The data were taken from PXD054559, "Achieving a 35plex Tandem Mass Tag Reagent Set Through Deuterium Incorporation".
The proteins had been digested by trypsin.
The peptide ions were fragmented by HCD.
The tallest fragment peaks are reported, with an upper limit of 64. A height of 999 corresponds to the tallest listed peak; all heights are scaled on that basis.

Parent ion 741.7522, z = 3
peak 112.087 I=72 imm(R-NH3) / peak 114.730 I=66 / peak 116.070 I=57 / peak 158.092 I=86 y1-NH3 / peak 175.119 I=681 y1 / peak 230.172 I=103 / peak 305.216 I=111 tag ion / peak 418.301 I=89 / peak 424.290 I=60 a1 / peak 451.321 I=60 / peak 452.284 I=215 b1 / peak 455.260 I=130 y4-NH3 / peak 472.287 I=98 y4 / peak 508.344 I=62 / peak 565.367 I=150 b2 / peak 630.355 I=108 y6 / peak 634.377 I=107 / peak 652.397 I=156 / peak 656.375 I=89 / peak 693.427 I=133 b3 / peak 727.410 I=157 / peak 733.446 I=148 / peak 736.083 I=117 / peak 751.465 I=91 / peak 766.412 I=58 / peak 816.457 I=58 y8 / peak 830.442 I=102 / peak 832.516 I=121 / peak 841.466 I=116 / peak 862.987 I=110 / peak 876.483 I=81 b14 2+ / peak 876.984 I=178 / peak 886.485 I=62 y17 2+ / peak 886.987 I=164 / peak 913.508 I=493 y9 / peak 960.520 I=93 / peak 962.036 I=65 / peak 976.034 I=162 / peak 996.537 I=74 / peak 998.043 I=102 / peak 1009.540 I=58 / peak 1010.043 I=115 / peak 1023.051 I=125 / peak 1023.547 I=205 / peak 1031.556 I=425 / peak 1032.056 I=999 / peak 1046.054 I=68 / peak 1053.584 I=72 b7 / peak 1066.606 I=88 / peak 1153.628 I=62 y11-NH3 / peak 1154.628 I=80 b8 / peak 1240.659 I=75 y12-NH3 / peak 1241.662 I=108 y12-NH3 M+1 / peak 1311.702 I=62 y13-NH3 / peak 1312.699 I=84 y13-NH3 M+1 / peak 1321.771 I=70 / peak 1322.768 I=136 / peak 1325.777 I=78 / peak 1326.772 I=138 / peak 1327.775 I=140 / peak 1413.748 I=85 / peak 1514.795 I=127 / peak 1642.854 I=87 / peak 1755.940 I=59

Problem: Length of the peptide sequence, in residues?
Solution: The peptide is 18 residues long.

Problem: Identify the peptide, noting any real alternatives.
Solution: {"[+304.2071]-FIQTTASTRPSVSAPTVR": 0.99}

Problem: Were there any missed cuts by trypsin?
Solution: Zero.

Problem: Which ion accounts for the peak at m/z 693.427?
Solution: The peak at m/z 693.427 belongs to b3, i.e. the first 3 residues (FIQ), charge 1+.